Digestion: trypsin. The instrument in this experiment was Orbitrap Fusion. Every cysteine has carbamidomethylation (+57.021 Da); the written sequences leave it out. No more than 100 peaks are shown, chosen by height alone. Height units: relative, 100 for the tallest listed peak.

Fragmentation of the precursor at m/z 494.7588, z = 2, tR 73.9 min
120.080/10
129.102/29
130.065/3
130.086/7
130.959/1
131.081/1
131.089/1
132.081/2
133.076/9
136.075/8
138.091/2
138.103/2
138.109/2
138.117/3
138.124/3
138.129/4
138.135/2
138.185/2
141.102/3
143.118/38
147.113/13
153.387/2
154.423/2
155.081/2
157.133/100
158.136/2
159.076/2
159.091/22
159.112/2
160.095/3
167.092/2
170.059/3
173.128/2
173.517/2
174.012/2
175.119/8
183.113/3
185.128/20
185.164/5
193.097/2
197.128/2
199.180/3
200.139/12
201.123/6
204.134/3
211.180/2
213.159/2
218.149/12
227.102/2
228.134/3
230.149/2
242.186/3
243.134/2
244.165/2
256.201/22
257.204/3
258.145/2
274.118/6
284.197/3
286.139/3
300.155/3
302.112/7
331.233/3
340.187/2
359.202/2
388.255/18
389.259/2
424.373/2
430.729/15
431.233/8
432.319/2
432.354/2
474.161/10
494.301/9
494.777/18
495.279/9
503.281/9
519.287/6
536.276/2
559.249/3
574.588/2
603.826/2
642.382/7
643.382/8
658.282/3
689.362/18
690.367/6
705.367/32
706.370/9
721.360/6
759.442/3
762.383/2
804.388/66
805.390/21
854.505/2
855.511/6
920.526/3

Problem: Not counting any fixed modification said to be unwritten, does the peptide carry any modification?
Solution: The answer is no.

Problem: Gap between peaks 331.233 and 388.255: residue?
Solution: Observed 57.022, residue mass 57.021, matched to glycine (G).

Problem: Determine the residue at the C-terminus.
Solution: Lysine [K].

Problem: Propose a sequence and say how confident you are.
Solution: AIDWDGLAK (prob. 99%)

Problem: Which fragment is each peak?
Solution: 129.102 y1-18 | 130.086 y1-17 | 131.089 y1-17+i | 147.113 y1 | 157.133 a2 | 158.136 a2+i | 159.091 immonium W | 160.095 immonium W+i | 185.128 b2 | 200.139 y2-18 | 201.123 y2-17 | 218.149 y2 | 274.118 int(DW-28) | 286.139 int(DGL) | 300.155 b3 | 302.112 int(DW) | 331.233 y3 | 388.255 y4 | 389.259 y4+i | 474.161 int(DWDG) | 503.281 y5 | 658.282 b6 | 689.362 y6 | 690.367 y6+i | 804.388 y7 | 805.390 y7+i